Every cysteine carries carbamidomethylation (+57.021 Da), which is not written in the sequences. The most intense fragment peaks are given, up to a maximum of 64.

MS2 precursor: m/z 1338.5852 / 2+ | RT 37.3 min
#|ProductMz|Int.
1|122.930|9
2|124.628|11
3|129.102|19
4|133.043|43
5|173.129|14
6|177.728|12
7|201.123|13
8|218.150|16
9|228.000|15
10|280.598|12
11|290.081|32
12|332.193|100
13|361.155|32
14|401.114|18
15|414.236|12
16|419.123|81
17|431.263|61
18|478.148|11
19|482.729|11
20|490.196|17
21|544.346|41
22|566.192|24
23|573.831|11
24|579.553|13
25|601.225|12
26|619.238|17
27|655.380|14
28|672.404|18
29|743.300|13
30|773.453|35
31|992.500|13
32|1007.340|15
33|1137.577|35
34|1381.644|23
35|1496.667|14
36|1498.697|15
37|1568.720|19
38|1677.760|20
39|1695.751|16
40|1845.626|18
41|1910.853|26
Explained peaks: 129.102 [y1-H2O], 133.043 [C(cam) immonium], 173.129 [a2], 201.123 [b2], 218.150 [y2], 290.081 [internal CE], 332.193 [y3], 361.155 [b3], 401.114 [internal CEE-H2O], 414.236 [y4-NH3], 419.123 [internal CEE], 431.263 [y4], 490.196 [b4], 544.346 [y5], 566.192 [internal CEEF], 601.225 [b5-H2O], 619.238 [b5], 655.380 [y6-NH3], 672.404 [y6], 773.453 [y7], 1137.577 [y10], 1381.644 [y12], 1496.667 [y13], 1677.760 [y15-H2O], 1695.751 [y15], 1910.853 [y17]
Best hit: SICEEFSQQADDEGCFTQLVNAK (99%)
Mods: only the fixed ones
Formula: C111H170N30O43S2
Neutral mass: 2675.156 Da
Stretches of unproven order: S1-I2, S7-Q8, Q9-A10, D12-E13, G14-F16, A22-K23

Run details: Digested with trypsin. Source instrument: Q Exactive.